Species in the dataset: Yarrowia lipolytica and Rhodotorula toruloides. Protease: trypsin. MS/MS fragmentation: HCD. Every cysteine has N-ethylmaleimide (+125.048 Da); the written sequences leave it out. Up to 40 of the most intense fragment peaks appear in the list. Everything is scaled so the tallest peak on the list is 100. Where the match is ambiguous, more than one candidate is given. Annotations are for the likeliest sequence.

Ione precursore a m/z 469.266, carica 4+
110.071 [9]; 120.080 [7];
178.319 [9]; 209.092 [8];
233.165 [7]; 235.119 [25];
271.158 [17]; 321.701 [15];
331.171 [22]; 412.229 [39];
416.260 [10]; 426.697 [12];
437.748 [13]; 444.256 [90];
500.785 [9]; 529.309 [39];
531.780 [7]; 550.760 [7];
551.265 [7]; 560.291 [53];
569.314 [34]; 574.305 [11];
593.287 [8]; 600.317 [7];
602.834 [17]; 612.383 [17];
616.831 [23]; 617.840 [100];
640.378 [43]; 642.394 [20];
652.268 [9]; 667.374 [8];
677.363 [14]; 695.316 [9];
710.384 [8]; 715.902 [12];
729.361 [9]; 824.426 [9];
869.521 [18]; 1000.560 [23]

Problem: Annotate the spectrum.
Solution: 110.071 (Imm-H), 235.119 (internal PH), 271.158 (b5^2+), 321.701 (y5^2+), 331.171 (b3), 412.229 (y11^3+), 416.260 (a4), 437.748 (b8^2+), 444.256 (b4), 500.785 (y9^2+), 529.309 (y4), 531.780 (b10^2+), 560.291 (b11^2+), 569.314 (y10^2+), 593.287 (internal PHMGGL), 612.383 (a6), 616.831 (b12^2+), 617.840 (y11^2+), 640.378 (b6), 642.394 (y5), 667.374 (y12^2+), 715.902 (y13^2+), 869.521 (y8), 1000.560 (y9)

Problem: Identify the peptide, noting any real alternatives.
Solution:
- RSSLPVPHMGGLLERPK - 0.99

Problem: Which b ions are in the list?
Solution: b3, b4, b5, b6, b8, b10, b11 and b12.

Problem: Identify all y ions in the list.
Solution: y4, y5, y8, y9, y10, y11, y12 and y13.

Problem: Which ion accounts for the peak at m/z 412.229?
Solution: The signal at m/z 412.229 is annotated y11^3+: the last 11 residues (PHMGGLLERPK), charge 3+.

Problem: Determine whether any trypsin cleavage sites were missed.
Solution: Missed sites: 1, after R1.